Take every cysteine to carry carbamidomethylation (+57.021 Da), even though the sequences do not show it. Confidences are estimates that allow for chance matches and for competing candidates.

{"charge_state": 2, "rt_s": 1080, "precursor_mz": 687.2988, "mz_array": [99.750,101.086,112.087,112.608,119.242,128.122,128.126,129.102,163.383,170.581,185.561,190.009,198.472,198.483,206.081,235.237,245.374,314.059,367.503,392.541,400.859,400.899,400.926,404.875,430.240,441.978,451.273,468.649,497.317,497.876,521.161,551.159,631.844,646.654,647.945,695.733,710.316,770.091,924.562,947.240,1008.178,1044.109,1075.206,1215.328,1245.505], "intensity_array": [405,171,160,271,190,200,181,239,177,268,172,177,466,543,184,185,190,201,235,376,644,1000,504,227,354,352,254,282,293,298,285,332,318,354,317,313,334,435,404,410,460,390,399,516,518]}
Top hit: KTCSSCGYPSAR
Conf.: 60%
Measured neutral mass: 1372.583 Da
Fragment ions: immonium R-NH3 at 112.09, y4 at 430.24, y11 at 1245.51

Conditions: The sample was prepared from Schistosoma mansoni. Sample conditions: material: esophageal fragment of adult worm; time: adult, 45 days after mouse infection. The proteins underwent trypsin digestion. The data come from Q Exactive HF.